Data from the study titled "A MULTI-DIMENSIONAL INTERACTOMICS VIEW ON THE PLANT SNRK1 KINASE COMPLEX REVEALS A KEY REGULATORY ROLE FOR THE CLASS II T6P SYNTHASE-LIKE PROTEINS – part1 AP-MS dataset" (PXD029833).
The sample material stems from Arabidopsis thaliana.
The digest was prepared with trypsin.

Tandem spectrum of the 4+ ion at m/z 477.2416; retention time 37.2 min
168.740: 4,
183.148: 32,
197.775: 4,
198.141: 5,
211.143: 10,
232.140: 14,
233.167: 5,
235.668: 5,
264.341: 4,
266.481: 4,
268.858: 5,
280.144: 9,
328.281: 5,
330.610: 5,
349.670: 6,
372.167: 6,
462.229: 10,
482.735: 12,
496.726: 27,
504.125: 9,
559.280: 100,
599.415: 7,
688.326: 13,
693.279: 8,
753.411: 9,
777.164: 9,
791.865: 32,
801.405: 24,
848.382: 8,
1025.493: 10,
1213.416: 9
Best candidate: IPLGESHFSHLEPTEGR
Assignment confidence: firm, 99%
Formula: C84H128N24O27
Calculated mass: 1904.9381 Da
Order not fixed by the main ion series: I1-P2, G4-F8, S9-H10, T14-E15, G16-R17
Identified fragments: 183.148: a2+, 211.143: b2+, 232.140: y2+, 280.144: y5++, 372.167: int SHF, 462.229: y4+, 559.280: y5+, 688.326: y6+, 791.865: y14++, 801.405: y7+, 1025.493: y9+